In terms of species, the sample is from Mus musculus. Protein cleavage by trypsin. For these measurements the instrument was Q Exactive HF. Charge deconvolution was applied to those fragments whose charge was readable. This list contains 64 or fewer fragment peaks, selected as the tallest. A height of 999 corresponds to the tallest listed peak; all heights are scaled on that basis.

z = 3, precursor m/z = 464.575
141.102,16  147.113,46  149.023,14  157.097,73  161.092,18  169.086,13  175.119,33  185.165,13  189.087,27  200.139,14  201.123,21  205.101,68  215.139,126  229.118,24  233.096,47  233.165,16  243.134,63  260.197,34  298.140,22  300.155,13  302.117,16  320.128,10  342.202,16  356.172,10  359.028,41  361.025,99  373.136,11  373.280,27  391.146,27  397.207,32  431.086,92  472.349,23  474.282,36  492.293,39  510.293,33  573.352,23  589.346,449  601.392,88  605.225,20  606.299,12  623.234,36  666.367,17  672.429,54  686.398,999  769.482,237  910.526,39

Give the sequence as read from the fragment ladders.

Taking the precursor at m/z 464.575 with its charge of 3+, we get a neutral mass of 1390.703 Da.

y series, read from the C-terminus, beginning at water plus a proton (19.018):
y1 147.113: +128.095 = K
y2 260.197: +113.084 = L/I
y3 373.280: +113.083 = L/I
y4 472.349: +99.069 = V
y5 601.392: +129.043 = E
y6 672.429: +71.037 = A
y7 769.482: +97.053 = P
Gap from the last y ion to MH+: 622.23 = a gap that this step does not resolve

b series from the N-terminal end, starting value H+ (1.007):
b2 233.096: +232.089 = a gap, perhaps M + T
b3 320.128: +87.032 = S
b(n) 623.234: +303.106 = a gap that this step does not resolve

That gives {232.089}S{303.106}PAEVLLK; these steps do not settle the rest. Each L may be isoleucine.

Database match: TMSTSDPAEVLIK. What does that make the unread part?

The gap of 232.089 is TM, calculated 232.088.
The gap of 303.106 is TSD, calculated 303.107.
The peptide's calculated mass is 1390.701 Da.

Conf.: 0.99
Annotation: 147.113 y1+, 260.197 y2+, 373.280 y3+, 472.349 y4+, 601.392 y5+, 672.429 y6+, 769.482 y7+, 233.096 b2+, 320.128 b3+, 623.234 b6+, 302.117 b3-H2O+, 605.225 b6-H2O+, 205.101 a2+, 298.140 internal PAE, 300.155 internal AEV, 342.202 internal EVL, 391.146 internal STSD, 397.207 internal PAEV, 510.293 internal PAEVL